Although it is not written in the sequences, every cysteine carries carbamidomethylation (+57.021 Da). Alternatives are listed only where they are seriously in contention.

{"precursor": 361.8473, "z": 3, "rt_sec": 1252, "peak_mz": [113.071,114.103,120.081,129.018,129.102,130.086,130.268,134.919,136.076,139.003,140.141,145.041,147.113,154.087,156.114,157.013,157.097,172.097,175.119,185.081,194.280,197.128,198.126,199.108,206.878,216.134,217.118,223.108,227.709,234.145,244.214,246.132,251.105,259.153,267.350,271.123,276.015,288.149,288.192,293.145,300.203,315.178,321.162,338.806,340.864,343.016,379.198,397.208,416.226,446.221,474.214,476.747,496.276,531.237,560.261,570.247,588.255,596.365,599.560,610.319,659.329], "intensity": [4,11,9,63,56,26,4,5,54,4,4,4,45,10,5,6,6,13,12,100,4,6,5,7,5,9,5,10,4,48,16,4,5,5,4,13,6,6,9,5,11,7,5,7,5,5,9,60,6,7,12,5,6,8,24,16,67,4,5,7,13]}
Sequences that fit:
1. MRGEGGVYSK	confident
Mods: none | Monoisotopic mass: 1082.5179 Da | Precursor error: +2.0 ppm | Backbone bonds with an ion: 8 of 9 | Taxon: Entamoeba histolytica | Neutral mass: 1082.520 Da | Stretches of unproven order: G3-E4
Ions assigned:
m/z 129.102: y1-H2O
m/z 130.086: y1-NH3
m/z 136.076: Y immonium
m/z 147.113: y1
m/z 157.097: GV internal
m/z 199.108: y3++
m/z 216.134: y2-H2O
m/z 217.118: y2-NH3
m/z 223.108: YS-CO internal
m/z 234.145: y2
m/z 251.105: YS internal
m/z 271.123: b2-NH3
m/z 288.149: b2
m/z 379.198: y3-H2O
m/z 397.208: y3
m/z 446.221: a4
m/z 474.214: b4
m/z 476.747: y9++
m/z 496.276: y4
m/z 531.237: b5
m/z 560.261: a6
m/z 570.247: b6-H2O
m/z 588.255: b6
m/z 610.319: y6

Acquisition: The sample under study is from Entamoeba histolytica HM-1:IMSS. Recorded for this sample: strain: HM-1:IMSS; material: trophozoites; genotype: empty vector (pEhEx-HA mock); treatment: DSP crosslinking; medium: BIS medium; extract: anti-HA co-immunoprecipitation eluate. Proteolysis was carried out with trypsin. Acquisition was done on Orbitrap Fusion Lumos.